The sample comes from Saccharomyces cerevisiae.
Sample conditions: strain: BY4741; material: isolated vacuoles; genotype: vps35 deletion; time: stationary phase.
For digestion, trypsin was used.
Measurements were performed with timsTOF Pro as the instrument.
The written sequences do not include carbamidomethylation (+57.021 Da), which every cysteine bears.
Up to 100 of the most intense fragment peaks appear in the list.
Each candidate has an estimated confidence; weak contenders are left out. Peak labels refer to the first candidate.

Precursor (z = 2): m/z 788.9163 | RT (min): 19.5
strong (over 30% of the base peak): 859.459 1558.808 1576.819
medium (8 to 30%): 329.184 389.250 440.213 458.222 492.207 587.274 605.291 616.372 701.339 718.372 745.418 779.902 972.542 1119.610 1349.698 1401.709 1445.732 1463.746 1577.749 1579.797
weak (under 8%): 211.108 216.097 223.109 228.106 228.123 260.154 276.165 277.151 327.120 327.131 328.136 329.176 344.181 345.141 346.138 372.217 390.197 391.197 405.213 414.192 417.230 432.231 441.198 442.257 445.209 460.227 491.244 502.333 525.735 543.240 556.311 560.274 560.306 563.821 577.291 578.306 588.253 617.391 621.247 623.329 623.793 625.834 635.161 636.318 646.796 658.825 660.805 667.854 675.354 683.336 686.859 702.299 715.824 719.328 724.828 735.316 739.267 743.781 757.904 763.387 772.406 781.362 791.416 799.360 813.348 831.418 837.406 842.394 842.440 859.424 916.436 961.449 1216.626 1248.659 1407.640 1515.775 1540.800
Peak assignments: 276.17 -> y2 +TR, 389.25 -> y3 +I, 502.33 -> y4 +L, 616.37 -> y5 +N, 745.42 -> y6 +E, 859.46 -> y7 +N, 972.54 -> y8 +L, 1119.61 -> y9 +F, 560.31 -> y9^2, 1248.66 -> y10 +E, 1349.70 -> y11 +T, 675.35 -> y11^2, 1463.75 -> y12 +N, 329.18 -> b3 +INT, 458.22 -> b4 +E, 605.29 -> b5 +F, 718.37 -> b6 +L, 961.45 -> b8 +NE, 842.44 -> y7-17, 1445.73 -> y12-18, 211.11 -> b2-17, 440.21 -> b4-18, 441.20 -> b4-17, 587.27 -> b5-18, 701.34 -> b6-17, 779.90 -> p-18^2, 1576.82 -> p, 216.10 -> internal-NT, 327.13 -> internal-NTE-18, 345.14 -> internal-NTE, 491.24 -> internal-TEFL, 492.21 -> internal-NTEF
Suggested sequence: INTEFLNENLITR, probability 99%
Mods: none
Chemical formula: C69H113N19O23
Theoretical neutral mass: 1575.8257 Da
Error: -4.8 ppm
Bond coverage: 11 of 12
Protein: Importin beta-like protein KAP120 (KAP120, Q02932)
Species: Saccharomyces cerevisiae
Measured neutral mass: 1575.818 Da
Stretches of unproven order: T12-R13